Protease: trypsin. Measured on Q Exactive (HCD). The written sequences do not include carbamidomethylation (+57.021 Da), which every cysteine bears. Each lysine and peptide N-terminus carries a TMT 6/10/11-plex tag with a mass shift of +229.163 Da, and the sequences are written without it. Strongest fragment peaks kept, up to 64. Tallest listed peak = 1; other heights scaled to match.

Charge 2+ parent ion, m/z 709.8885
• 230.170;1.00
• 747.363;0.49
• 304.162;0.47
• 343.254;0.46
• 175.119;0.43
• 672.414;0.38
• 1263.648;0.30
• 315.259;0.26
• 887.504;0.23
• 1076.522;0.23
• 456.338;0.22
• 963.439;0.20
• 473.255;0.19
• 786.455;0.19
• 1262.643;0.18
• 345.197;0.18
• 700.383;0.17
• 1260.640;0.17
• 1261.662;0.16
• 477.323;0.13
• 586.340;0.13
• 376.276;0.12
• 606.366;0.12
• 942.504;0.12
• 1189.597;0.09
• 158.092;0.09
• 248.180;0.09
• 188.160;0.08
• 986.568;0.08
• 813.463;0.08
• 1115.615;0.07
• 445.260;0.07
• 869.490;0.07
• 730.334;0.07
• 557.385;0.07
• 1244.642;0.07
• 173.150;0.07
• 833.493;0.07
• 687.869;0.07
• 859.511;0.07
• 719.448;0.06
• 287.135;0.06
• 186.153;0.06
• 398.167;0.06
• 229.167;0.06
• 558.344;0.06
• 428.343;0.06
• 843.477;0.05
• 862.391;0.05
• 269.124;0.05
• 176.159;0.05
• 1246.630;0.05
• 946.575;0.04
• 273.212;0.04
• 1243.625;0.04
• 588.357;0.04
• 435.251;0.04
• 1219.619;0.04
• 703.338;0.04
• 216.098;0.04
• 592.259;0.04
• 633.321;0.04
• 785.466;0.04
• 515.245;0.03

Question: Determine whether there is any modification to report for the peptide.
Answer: No reportable modification.

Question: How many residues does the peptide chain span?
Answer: 10 residues.

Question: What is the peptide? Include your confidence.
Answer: LITDNTVEER
Chance of being right: 99%

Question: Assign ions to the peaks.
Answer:
- whole tag, 230.170
- y6, 747.363
- y2, 304.162
- b1, 343.254
- y1, 175.119
- b4, 672.414
- a1, 315.259
- b6, 887.504
- y9, 1076.522
- b2, 456.338
- y8, 963.439
- b5, 786.455
- y1-NH3, 158.092
- b7, 986.568
- b8, 1115.615
- b6-H2O, 869.490
- y6-NH3, 730.334
- b3, 557.385
- a6, 859.511
- y2-NH3, 287.135
- a2, 428.343
- y7, 862.391
- internal NT, 216.098
- y5, 633.321
- y4-NH3, 515.245
Further peaks fit a co-eluting peptide: DQINIETK [z=2] - y1 376.276, b2 473.255, y2 477.323, b3 586.340, y3 606.366, b4 700.383, y4 719.448, b5 813.463, y5 833.493, b6 942.504, y6 946.575